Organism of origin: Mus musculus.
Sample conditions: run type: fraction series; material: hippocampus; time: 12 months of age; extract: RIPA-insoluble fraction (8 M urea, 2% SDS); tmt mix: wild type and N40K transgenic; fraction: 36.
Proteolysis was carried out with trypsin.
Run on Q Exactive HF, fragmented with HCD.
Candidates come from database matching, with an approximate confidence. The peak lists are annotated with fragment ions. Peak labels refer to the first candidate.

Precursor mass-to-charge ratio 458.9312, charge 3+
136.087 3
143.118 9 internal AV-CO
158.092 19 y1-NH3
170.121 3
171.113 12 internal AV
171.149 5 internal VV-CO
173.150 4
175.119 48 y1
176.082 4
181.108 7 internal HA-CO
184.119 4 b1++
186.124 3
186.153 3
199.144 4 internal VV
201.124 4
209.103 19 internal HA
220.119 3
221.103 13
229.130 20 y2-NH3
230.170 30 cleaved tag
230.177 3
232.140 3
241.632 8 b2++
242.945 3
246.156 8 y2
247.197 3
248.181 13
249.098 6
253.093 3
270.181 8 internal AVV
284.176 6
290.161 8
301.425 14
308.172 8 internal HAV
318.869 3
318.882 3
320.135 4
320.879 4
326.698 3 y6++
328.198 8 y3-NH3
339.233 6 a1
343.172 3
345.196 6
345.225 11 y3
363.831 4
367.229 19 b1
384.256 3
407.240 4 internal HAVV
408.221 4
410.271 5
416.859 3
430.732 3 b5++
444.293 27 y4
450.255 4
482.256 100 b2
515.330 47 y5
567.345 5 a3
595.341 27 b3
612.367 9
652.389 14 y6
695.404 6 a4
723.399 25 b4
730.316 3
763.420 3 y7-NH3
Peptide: (tmt)-HDLQHAVVAR
Reliability: 0.99
Chemical formula: C57[13C]4H100N19[15N]O16
Theoretical neutral mass: 1373.7731 Da
Precursor error: -0.9 ppm
Matched intensity: 76%
Bond coverage: 9 of 9
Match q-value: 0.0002
Precursor neutral mass: 1373.772 Da